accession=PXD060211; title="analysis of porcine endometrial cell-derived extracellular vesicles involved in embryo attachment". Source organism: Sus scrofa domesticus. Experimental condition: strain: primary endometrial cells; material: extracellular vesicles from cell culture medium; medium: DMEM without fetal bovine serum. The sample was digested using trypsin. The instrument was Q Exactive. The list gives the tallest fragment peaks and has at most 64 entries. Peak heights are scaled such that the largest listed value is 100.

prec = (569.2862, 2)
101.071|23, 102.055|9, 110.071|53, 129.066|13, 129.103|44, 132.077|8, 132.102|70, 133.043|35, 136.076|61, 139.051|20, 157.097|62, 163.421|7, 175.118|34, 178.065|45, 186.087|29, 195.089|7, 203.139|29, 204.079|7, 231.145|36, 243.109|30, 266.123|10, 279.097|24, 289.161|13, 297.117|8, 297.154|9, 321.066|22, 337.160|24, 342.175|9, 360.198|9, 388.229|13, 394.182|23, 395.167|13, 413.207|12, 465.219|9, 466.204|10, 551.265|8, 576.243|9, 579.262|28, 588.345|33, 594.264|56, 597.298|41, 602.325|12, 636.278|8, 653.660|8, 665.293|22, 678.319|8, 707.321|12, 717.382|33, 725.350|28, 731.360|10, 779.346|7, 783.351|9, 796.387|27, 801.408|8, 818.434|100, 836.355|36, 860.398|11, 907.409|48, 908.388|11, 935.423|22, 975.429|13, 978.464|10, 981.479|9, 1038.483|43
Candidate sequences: {"VGGQAGAHGAEAL": "high, 99%"}
Mods: none; Precursor mass error: +0.4 ppm; Bond coverage: 8 of 12; Precursor neutral mass: 1136.558 Da; Peptide ends: one end was not made by the enzyme
What each peak is:
y1 132.10
y2 203.14
y6 597.30
y8 725.35
y9 796.39
y11 981.48
y12 1038.48
b2 157.10
b4 342.18
b5 413.21
b8 678.32
b11 935.42
y10-17 907.41
a2 129.10
internal GGQ 243.11
internal GAH 266.12
internal AGAH 337.16
internal HGAE 395.17
Imm-Q 101.07
Imm-E 102.06
Imm-H 110.07